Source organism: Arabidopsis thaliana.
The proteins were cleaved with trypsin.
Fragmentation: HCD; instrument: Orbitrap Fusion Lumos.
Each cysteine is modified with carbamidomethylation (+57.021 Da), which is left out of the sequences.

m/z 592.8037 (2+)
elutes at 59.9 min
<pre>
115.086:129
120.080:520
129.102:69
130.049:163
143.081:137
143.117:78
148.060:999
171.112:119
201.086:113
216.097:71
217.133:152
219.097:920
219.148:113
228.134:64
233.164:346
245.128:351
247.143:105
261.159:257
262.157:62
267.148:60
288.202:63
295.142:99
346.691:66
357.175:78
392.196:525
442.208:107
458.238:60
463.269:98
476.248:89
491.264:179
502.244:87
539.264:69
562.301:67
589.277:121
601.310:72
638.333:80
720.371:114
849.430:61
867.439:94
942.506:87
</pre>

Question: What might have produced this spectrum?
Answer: FLSQPFFVAE
Confidence: 0.99

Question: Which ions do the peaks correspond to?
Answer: y(1) = 148.060 | y(2) = 219.097 | b(2) = 261.159 | b(4) = 476.248 | b(6) = 720.371 | b(7) = 867.439 | y(1)-H2O = 130.049 | y(2)-H2O = 201.086 | b(4)-H2O = 458.238 | b(7)-H2O = 849.430 | a(2) = 233.164 | internal VA-CO = 143.117 | internal VA = 171.112 | internal SQ = 216.097 | internal PF-CO = 217.133 | internal FV-CO = 219.148 | internal PF = 245.128 | internal FV = 247.143 | internal FF-CO = 267.148 | internal FF = 295.142 | internal PFF = 392.196 | internal PFFV = 491.264 | internal PFFVA = 562.301 | F immonium = 120.080